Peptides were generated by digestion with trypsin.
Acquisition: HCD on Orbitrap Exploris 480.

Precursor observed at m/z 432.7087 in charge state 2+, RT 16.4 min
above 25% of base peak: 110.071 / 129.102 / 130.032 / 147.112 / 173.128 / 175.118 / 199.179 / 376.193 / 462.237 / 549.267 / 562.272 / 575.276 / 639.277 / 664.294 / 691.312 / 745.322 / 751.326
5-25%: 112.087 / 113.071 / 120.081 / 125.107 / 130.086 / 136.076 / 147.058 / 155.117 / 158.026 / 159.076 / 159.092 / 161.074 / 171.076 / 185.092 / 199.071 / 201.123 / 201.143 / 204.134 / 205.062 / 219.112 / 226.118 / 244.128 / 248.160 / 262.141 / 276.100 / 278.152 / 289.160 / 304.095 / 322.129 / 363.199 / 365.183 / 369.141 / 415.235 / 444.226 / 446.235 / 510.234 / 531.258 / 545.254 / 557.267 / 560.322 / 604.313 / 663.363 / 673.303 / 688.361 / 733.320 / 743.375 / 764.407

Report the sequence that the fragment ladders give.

For precursor m/z 432.7087 and charge 2+: neutral mass 863.403 Da.

For the y series, read from the C-terminus and start from water plus a proton (19.018):
y1 147.112: +128.094 = K
y2 278.152: +131.040 = M
y3 365.183: +87.031 = S
y4 462.237: +97.054 = P
y5 549.267: +87.030 = S
y6 664.294: +115.027 = D
y7 751.326: +87.032 = S
Interval from the last y ion to the full peptide (MH+): 113.08 = L/I

The spectrum matches LSDSPSMK, whose calculated mass is 863.406 Da. The masses do not tell L from I, so that choice is not read from the ladders.

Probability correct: 99%
Marked peaks: y1-H2O = 129.102, y1-NH3 = 130.086, y1 = 147.112, a2 = 173.128, b2 = 201.123, y2 = 278.152, y3 = 365.183, y4-H2O = 444.226, y4 = 462.237, y5-H2O = 531.258, y5 = 549.267, y6 = 664.294, y7-H2O = 733.320, y7 = 751.326